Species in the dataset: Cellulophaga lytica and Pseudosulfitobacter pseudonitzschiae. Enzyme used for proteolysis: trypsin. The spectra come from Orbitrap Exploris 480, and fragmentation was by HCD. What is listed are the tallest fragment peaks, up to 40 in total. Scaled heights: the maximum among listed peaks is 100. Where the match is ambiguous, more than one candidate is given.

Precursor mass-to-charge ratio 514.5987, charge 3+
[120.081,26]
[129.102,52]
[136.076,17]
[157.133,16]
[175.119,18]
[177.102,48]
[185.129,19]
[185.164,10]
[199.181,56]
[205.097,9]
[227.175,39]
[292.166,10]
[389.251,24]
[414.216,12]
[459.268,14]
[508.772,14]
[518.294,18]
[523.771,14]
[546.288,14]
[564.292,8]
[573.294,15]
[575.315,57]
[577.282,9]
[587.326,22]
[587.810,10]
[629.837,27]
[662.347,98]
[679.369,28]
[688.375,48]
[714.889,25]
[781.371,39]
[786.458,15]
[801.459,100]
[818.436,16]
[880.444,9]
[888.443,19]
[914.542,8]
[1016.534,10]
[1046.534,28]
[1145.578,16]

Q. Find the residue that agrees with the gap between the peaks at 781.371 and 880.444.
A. Here the gap is 99.073, a match for valine (V) with its residue mass of 99.068.

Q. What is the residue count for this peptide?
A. Peptide length = 14 residues.

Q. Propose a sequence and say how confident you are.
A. GFYKPMGVSGETLR - 99%

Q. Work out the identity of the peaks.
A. 175.119 y1, 389.251 y3, 518.294 y4, 575.315 y5, 662.347 y6, 818.436 y8, 1046.534 y10, 523.771 y10++, 587.810 y11++, 205.097 b2, 781.371 b7, 880.444 b8, 177.102 a2, 292.166 internal YK, 414.216 internal KPMG, 120.081 Imm-F, 136.076 Imm-Y
Another precursor seems to contribute: IILTQGLNR (2+, m/z 514.32): 227.175 b2, 459.268 y4, 587.326 y5, 688.375 y6, 801.459 y7, 914.542 y8